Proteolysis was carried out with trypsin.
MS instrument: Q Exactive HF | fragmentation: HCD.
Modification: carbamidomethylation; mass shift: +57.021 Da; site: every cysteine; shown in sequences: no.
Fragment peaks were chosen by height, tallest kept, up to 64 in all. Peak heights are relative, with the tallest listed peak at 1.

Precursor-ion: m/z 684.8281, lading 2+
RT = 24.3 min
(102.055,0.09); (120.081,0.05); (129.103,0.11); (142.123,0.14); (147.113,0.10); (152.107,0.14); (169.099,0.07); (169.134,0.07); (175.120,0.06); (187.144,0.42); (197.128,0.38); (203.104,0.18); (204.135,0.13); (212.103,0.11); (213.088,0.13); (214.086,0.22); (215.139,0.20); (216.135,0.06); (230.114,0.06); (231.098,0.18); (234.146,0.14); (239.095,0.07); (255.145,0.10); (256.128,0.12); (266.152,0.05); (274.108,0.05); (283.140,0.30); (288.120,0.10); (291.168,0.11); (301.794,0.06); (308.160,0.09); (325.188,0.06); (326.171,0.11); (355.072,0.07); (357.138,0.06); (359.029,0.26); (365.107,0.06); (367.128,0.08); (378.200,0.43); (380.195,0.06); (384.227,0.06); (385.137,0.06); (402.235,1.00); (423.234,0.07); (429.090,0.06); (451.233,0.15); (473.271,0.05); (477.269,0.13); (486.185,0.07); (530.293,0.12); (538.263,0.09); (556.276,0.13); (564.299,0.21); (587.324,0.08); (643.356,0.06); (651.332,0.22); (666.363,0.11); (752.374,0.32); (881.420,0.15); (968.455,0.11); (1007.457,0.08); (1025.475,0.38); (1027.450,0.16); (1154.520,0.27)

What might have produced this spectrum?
{"LTEGSETSSVSSGK": 0.99}

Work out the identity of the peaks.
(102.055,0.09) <Imm-E>; (120.081,0.05) <?>; (129.103,0.11) <y(1)-H2O>; (142.123,0.14) <?>; (147.113,0.10) <y(1)>; (152.107,0.14) <?>; (169.099,0.07) <?>; (169.134,0.07) <?>; (175.120,0.06) <?>; (187.144,0.42) <a(2)>; (197.128,0.38) <b(2)-H2O>; (203.104,0.18) <?>; (204.135,0.13) <y(2)>; (212.103,0.11) <?>; (213.088,0.13) <?>; (214.086,0.22) <?>; (215.139,0.20) <b(2)>; (216.135,0.06) <?>; (230.114,0.06) <?>; (231.098,0.18) <?>; (234.146,0.14) <?>; (239.095,0.07) <?>; (255.145,0.10) <?>; (256.128,0.12) <?>; (266.152,0.05) <?>; (274.108,0.05) <?>; (283.140,0.30) <?>; (288.120,0.10) <int(TEG)>; (291.168,0.11) <y(3)>; (301.794,0.06) <?>; (308.160,0.09) <?>; (325.188,0.06) <?>; (326.171,0.11) <y(7)^2+>; (355.072,0.07) <?>; (357.138,0.06) <?>; (359.029,0.26) <?>; (365.107,0.06) <?>; (367.128,0.08) <?>; (378.200,0.43) <y(4)>; (380.195,0.06) <?>; (384.227,0.06) <?>; (385.137,0.06) <?>; (402.235,1.00) <?>; (423.234,0.07) <?>; (429.090,0.06) <?>; (451.233,0.15) <?>; (473.271,0.05) <?>; (477.269,0.13) <y(5)>; (486.185,0.07) <?>; (530.293,0.12) <?>; (538.263,0.09) <?>; (556.276,0.13) <?>; (564.299,0.21) <y(6)>; (587.324,0.08) <?>; (643.356,0.06) <?>; (651.332,0.22) <y(7)>; (666.363,0.11) <?>; (752.374,0.32) <y(8)>; (881.420,0.15) <y(9)>; (968.455,0.11) <y(10)>; (1007.457,0.08) <y(11)-H2O>; (1025.475,0.38) <y(11)>; (1027.450,0.16) <?>; (1154.520,0.27) <y(12)>